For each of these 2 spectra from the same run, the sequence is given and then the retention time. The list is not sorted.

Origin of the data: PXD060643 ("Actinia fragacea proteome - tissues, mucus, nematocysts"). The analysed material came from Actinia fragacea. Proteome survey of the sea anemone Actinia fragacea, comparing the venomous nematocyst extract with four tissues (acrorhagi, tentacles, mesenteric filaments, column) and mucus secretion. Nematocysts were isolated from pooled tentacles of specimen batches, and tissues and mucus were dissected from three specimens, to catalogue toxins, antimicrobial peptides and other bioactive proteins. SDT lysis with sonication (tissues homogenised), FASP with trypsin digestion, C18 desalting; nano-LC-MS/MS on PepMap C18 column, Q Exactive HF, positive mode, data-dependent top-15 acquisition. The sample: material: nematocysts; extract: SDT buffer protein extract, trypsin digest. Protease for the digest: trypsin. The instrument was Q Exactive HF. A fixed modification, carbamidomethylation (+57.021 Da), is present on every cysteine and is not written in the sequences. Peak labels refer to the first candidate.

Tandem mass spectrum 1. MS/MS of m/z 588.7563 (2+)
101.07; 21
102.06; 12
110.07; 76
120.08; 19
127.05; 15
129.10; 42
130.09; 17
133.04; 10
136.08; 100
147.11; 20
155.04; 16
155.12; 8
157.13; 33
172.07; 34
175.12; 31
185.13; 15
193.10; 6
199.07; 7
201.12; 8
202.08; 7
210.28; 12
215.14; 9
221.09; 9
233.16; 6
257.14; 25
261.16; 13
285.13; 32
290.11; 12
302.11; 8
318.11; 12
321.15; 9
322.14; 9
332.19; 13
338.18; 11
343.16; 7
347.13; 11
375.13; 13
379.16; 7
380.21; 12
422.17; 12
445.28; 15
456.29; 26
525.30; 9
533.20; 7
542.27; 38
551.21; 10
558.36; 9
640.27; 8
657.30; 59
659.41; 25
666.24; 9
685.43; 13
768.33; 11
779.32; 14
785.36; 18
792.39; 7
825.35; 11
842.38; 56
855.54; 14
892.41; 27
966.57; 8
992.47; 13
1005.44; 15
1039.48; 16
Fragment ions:
ion	m/z
y1 +R	175.12
y2 +Y	338.18
y4 +GF	542.27
y5 +N[Deamidated]	657.30
y6 +Q	785.36
y7 +G	842.38
y8 +Y	1005.44
b2 +GN	172.07
y2-NH3	321.15
y5-NH3	640.27
y6-NH3	768.33
y7-NH3	825.35
b2-NH3	155.04
b3-NH3	318.11
b4-NH3	375.13
Imm-Q	101.07
Imm-F	120.08
Imm-Y	136.08
Sequences that fit:
  GNYGQN[Deamidated]GFYR - very strong
Eluted at 31.0 min

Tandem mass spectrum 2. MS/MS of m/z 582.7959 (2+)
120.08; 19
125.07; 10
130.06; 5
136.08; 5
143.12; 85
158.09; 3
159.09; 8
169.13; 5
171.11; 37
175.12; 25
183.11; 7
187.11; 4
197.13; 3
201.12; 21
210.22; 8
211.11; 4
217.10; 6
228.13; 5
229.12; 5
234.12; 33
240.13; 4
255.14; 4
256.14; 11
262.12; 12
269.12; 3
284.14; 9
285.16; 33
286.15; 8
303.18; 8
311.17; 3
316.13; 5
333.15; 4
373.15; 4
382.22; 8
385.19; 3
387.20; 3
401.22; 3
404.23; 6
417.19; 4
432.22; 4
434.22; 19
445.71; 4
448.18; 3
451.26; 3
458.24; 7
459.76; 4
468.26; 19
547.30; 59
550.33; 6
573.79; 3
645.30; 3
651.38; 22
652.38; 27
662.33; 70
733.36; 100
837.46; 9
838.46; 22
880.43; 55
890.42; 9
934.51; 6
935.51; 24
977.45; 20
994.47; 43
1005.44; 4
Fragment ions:
ion	m/z
y1 +R	175.12
y2 +Q	303.18
y3 +M	434.22
y4 +L	547.30
y5 +D	662.33
y6 +A	733.36
y7 +F	880.43
y8 +N	994.47
b2 +GL	171.11
b3 +N	285.16
b4 +F	432.22
y1-NH3	158.09
y2-NH3	286.15
y3-NH3	417.19
y5-NH3	645.30
y8-NH3	977.45
a2	143.12
a4	404.23
precursor-H2O²⁺	573.79
int(DL-CO)	201.12
int(LN)	228.13
int(DL)	229.12
int(NF-CO)	234.12
int(NF)	262.12
int(NFA)	333.15
int(NFAD)	448.18
Imm-F	120.08
Sequences that fit:
  GLNFADLMQR - very strong
Eluted at 64.1 min